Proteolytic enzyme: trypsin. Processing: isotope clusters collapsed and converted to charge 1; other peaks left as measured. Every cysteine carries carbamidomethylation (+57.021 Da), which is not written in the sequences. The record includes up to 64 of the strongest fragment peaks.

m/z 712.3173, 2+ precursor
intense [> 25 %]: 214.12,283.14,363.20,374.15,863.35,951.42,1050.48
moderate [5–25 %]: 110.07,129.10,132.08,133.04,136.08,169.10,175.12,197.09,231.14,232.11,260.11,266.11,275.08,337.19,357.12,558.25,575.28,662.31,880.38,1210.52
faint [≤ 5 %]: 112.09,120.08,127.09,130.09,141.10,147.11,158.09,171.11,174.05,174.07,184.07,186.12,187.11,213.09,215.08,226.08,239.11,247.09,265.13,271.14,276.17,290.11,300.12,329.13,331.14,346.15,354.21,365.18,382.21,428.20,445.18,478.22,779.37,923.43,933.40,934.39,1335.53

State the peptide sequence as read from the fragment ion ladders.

Charge 2+ and m/z 712.3173 put the neutral mass of the precursor at 1422.620 Da.

From a start of water plus a proton (19.018), the y ions read from the C-terminal end:
y1 175.12: +156.10 = R
y2 276.17: +101.05 = T
y3 363.20: +87.03 = S
y4 478.22: +115.02 = D
y5 575.28: +97.06 = P
y6 662.31: +87.03 = S
y 880.38: +218.07 = a gap consistent with A + M(+15.99), or M + S
y 951.42: +71.04 = A
y 1050.48: +99.06 = V
y 1210.52: +160.04 = C(+57.02)
Last y -> MH+ (whole peptide): 213.11 = a gap consistent with G + R, or N + V

Reading the b ions from the N-terminus, with a proton (1.007) as the start:
b2 214.12: +213.11 = a gap consistent with G + R, or N + V
b3 374.15: +160.03 = C(+57.02)

What the steps support is {213.11}CVA{218.07}SPDSTR; they leave the rest open.

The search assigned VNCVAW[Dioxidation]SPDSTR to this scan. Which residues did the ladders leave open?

- VN: calculated 213.111, observed 213.11
- W[Dioxidation]: calculated 218.069, observed 218.07
Total: 1422.620 Da calculated, 1422.620 Da from the precursor.

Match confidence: good, 90%
Annotation:
y(8): 951.42
y(9): 1050.48
y(3): 363.20
b(3): 374.15
y(7)-NH3: 863.35
b(2): 214.12
y(7): 880.38
int CV-CO: 232.11
y(5): 575.28
y(10): 1210.52
Imm-C(cam): 133.04
y(6): 662.31
y(1): 175.12
int NC: 275.08
int CV: 260.11
b(2)-NH3: 197.09
b(3)-NH3: 357.12
y(5)-NH3: 558.25
a(2): 186.12
int CVA: 331.14
a(3): 346.15
y(2): 276.17
y(8)-H2O: 933.40
y(1)-NH3: 158.09
y(8)-NH3: 934.39
int VA: 171.11
int SPD: 300.12
int AW[Dioxidation]: 290.11
Imm-R-NH3: 112.09
y(4): 478.22
int NCVA: 445.18
int NC-CO: 247.09
int PD: 213.09